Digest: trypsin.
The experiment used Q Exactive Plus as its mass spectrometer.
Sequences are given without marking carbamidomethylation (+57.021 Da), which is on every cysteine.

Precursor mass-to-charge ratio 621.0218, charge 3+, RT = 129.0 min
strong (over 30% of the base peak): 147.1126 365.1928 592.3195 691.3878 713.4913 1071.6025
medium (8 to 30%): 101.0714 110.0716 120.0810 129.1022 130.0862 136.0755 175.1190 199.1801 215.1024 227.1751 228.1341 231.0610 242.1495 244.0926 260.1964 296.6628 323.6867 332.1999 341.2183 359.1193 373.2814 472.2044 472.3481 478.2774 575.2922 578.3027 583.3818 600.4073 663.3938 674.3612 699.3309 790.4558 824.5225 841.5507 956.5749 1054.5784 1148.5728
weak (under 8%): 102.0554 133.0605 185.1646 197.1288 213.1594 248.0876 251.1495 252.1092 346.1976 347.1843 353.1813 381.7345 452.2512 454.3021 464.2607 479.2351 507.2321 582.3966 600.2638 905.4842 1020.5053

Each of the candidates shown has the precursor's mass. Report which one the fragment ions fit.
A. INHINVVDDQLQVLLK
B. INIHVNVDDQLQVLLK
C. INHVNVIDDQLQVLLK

A (INHINVVDDQLQVLLK). How many b and y ions match? 20 for A, 18 for B and 17 for C.

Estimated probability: 0.99
Fragment assignments:
mz,ion
101.0714,Q immonium
110.0716,H immonium
129.1022,y1-18
130.0862,y1-17
147.1126,y1
185.1646,internal-VL-28
199.1801,internal-LL-28
213.1594,internal-VL
215.1024,internal-VD
227.1751,internal-LL
228.1341,b2
231.0610,internal-DD
242.1495,internal-QL
244.0926,internal-DQ
251.1495,internal-HI
252.1092,internal-NH
260.1964,y2
296.6628,b5^2+
341.2183,internal-LQV
346.1976,b6^2+
347.1843,b3-18
359.1193,internal-DDQ
365.1928,b3
373.2814,y3
454.3021,internal-LQVL
464.2607,internal-HINV
472.2044,internal-DDQL
472.3481,y4
478.2774,b4
479.2351,internal-NHIN
575.2922,b5-17
583.3818,y5-17
592.3195,b5
600.4073,y5
663.3938,a6
674.3612,b6-17
691.3878,b6
713.4913,y6
790.4558,b7
824.5225,y7-17
841.5507,y7
905.4842,b8
956.5749,y8
1020.5053,b9
1054.5784,y9-17
1071.6025,y9
1148.5728,b10